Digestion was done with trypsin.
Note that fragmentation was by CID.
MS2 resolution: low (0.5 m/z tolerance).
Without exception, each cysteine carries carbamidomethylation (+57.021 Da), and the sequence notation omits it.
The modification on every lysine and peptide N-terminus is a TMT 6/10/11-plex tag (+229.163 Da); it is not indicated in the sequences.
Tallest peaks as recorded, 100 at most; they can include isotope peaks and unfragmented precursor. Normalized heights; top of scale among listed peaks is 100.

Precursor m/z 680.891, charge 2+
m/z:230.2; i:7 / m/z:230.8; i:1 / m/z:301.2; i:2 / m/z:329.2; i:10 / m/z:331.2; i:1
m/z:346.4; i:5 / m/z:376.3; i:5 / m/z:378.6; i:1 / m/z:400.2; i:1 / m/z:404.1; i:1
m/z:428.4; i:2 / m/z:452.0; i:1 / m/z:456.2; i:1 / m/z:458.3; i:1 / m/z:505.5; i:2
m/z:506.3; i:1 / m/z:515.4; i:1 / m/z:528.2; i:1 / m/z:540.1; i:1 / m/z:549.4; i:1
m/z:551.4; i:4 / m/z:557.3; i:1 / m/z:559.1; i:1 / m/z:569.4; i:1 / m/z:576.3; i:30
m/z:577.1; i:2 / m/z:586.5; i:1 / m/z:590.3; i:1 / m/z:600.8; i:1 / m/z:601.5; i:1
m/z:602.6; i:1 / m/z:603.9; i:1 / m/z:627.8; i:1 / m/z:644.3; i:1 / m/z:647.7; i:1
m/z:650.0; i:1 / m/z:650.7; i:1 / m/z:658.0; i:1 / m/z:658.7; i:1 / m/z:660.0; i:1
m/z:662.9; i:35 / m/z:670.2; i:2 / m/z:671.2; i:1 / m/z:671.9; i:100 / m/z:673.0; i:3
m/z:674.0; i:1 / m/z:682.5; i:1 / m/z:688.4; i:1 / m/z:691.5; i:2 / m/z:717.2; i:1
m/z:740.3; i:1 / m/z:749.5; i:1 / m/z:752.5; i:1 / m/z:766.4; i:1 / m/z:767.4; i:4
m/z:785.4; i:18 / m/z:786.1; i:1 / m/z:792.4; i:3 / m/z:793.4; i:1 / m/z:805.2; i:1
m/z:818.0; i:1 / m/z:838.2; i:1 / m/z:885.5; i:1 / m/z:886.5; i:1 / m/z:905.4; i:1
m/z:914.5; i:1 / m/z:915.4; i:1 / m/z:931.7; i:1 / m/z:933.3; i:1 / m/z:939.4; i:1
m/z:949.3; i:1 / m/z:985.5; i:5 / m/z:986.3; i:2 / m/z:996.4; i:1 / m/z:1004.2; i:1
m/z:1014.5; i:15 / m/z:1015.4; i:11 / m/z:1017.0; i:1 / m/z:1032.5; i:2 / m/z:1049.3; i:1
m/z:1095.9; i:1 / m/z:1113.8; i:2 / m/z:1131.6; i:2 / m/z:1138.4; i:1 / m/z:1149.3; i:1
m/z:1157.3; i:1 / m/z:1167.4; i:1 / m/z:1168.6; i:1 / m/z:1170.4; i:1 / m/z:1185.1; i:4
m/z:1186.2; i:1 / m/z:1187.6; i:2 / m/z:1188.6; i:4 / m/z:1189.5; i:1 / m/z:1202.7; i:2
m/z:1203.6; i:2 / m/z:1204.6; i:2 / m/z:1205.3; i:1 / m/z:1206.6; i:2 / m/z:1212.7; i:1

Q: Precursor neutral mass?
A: That works out to 1359.767 Da: (m/z − 1.00728) × 2.

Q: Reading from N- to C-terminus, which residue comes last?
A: Lysine, written K.

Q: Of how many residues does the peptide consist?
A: Length: 8 residues.

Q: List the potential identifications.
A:
1. EIPESAEK 0.90

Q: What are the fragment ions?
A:
376.3	y1
551.4	b3-H2O
576.3	y3
671.9	p-H2O 2+
767.4	b5-H2O
785.4	b5
792.4	y5
793.4	y5 M+1

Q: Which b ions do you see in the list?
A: b5.